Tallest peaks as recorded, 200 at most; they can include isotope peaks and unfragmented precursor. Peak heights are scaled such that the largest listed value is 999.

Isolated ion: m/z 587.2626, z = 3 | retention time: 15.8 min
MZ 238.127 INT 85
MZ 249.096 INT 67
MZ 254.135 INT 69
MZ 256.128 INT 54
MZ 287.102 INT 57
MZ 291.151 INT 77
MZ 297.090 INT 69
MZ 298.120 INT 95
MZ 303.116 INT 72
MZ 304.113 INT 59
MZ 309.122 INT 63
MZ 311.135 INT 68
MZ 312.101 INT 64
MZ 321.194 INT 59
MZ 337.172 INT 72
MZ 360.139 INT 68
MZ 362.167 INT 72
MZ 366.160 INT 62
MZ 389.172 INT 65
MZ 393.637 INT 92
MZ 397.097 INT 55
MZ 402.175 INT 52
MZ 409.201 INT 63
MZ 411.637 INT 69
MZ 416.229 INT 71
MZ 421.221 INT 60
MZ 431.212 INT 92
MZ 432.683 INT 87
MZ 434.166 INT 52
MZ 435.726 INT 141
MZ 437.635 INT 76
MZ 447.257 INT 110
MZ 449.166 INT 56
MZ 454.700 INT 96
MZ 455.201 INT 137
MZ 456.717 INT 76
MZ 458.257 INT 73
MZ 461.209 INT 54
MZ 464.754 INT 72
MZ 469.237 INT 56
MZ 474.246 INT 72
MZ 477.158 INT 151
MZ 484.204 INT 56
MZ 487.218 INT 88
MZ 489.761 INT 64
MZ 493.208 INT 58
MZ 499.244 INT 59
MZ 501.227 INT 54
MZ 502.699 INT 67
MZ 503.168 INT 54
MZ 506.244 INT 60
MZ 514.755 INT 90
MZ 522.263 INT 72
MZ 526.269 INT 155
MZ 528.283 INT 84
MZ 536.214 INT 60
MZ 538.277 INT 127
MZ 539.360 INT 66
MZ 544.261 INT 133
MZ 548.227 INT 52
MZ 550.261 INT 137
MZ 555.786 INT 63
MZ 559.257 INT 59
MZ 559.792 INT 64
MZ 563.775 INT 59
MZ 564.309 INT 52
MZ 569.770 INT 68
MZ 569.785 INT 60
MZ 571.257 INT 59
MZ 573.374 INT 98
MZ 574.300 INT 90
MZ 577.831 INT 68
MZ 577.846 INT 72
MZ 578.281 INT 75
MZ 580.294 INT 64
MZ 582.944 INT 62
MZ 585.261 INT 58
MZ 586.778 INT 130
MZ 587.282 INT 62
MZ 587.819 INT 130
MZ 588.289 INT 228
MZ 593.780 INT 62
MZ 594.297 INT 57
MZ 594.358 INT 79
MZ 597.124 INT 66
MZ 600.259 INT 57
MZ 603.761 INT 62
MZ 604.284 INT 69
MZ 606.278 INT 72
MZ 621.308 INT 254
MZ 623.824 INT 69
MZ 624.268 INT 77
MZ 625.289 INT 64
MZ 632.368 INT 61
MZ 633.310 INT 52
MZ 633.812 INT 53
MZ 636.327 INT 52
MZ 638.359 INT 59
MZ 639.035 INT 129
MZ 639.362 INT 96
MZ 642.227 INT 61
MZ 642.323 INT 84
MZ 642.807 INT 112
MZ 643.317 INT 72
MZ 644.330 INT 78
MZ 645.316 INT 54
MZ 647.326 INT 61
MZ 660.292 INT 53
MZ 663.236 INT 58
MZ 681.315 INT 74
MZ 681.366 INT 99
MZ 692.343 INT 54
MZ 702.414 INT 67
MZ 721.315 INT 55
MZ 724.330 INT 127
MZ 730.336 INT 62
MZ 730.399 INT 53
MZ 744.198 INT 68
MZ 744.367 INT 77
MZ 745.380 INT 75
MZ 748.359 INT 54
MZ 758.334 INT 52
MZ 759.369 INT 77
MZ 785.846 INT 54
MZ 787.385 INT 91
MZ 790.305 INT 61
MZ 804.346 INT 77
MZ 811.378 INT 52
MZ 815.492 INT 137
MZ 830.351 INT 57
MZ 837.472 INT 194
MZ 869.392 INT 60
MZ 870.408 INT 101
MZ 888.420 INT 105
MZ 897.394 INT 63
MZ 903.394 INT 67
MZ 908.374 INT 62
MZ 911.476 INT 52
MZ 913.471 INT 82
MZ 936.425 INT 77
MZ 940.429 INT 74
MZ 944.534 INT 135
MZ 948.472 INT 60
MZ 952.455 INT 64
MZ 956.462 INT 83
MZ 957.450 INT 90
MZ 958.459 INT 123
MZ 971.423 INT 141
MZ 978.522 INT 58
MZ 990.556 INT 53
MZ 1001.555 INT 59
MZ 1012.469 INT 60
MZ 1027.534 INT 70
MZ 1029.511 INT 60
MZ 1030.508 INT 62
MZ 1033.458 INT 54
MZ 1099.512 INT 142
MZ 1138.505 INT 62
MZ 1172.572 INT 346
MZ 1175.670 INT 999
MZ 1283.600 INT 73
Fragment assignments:
- 621.308: y5
- 477.158: b3
- 1099.512: y10
- 550.261: y10^2+
- 447.257: y4
- 514.755: y9^2+
- 957.450: y8
- 642.323: y12^2+
- 940.429: y8-NH3
- 1283.600: y12
- 303.116: b2
- 604.284: y5-NH3
- 593.780: y11^2+
- 506.244: y9-NH3^2+
- 869.392: y7-NH3
- 585.261: y11-NH3^2+
- 449.166: a3
- 633.812: y12-H2O^2+ iso1
- 633.310: y12-H2O^2+
Sequence: C[+71.0371]QC[+71.0371]PSAAAQHC[+71.0371]VNSK
Reliability: 90%
Lower-ranked matches: nothing close
PTMs: propionamide on C1, propionamide on C3 and propionamide on C11 | Formula: C69H114N24O24S3 | Calculated mass: 1758.7600 Da | Bonds covered: 8 of 14 | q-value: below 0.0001 | From protein: Integrin beta-8 (ITGB8, P26012) | Order taken from the database: C1-Q2, A8-H10, V12-K15

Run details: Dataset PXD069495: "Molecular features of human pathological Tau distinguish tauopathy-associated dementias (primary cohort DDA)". organism=Homo sapiens. Sample conditions: material: cerebral cortex; clinical group: chronic traumatic encephalopathy; extract: sarkosyl-insoluble fraction. enzyme=trypsin. Acquired on timsTOF Pro.